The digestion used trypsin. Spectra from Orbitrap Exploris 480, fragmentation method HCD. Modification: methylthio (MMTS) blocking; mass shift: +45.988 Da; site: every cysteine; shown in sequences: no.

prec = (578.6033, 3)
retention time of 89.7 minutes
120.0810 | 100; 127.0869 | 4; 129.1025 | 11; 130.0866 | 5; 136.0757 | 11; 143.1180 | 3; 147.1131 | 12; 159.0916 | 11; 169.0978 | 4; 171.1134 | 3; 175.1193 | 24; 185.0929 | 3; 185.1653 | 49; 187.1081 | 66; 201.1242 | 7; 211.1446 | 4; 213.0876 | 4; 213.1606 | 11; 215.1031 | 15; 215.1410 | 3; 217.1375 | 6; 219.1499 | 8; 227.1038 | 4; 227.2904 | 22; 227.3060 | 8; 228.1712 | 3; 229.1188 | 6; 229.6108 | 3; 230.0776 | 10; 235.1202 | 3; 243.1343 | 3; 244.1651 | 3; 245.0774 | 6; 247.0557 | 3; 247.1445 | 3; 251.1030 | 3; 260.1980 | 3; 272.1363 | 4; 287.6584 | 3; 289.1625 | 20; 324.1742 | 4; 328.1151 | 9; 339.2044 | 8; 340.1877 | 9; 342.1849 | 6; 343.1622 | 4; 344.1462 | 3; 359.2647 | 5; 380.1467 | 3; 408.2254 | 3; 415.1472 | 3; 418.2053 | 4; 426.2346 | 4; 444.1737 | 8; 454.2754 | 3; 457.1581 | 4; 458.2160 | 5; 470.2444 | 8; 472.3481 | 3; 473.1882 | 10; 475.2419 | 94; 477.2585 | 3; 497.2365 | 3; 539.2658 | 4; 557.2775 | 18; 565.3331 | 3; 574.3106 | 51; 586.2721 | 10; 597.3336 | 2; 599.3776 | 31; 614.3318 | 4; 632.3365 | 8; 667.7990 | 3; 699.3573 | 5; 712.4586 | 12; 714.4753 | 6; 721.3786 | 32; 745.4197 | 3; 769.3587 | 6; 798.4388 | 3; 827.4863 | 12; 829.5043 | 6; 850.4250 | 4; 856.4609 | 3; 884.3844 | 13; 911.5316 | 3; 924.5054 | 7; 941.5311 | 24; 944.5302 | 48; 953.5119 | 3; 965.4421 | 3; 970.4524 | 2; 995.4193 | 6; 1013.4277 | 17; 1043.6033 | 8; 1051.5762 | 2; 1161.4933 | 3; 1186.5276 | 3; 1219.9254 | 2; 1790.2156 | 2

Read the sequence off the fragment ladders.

The precursor at m/z 578.6033, charge 3+, has a neutral mass of 1732.788 Da.

y series, C-terminal residue first, counted from water plus a proton (19.018):
y1 175.1193: +156.1015 = R
y2 289.1625: +114.0432 = N
y3 475.2419: +186.0794 = W
y4 574.3106: +99.0687 = V
y5 721.3786: +147.0680 = F
y6 850.4250: +129.0464 = E
y7 965.4421: +115.0171 = D
MH+ exceeds the last y ion by 768.35, corresponding to residues not identified by this step

For the b series, read from the N-terminus and start from a proton (1.007):
b? 342.1849: +341.1776 = residues not identified by this step
b? 470.2444: +128.0595 = Q
b? 557.2775: +87.0331 = S
b? 769.3587: +212.0812 = a gap that could be D + P
b? 884.3844: +115.0257 = D
b? 1013.4277: +129.0433 = E

Putting the steps together: {341.1776}QS{212.0812}DEFVWNR. This is not a full sequence.

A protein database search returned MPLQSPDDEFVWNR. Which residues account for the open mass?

341.1776 = MPL (calculated 341.177)
212.0812 = PD (calculated 212.080)
Total: 1732.788 Da calculated, 1732.788 Da from the precursor.

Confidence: very strong
Assignments: 120.0810 [immonium F] | 159.0916 [immonium W] | 175.1193 [y(1)] | 185.0929 [internal SP] | 211.1446 [internal PL] | 213.0876 [internal PD] | 219.1499 [internal FV-CO] | 229.6108 [y(3)-NH3^2] | 245.0774 [internal DE] | 247.1445 [internal FV] | 272.1363 [y(2)-NH3] | 287.6584 [y(4)^2] | 289.1625 [y(2)] | 324.1742 [b(3)-H2O] | 328.1151 [internal PDD] | 339.2044 [internal PLQ] | 342.1849 [b(3)] | 415.1472 [internal SPDD] | 426.2346 [internal PLQS] | 457.1581 [internal PDDE] | 458.2160 [y(3)-NH3] | 470.2444 [b(4)] | 475.2419 [y(3)] | 539.2658 [b(5)-H2O] | 557.2775 [b(5)] | 574.3106 [y(4)] | 721.3786 [y(5)] | 769.3587 [b(7)] | 850.4250 [y(6)] | 884.3844 [b(8)] | 965.4421 [y(7)] | 995.4193 [b(9)-H2O] | 1013.4277 [b(9)]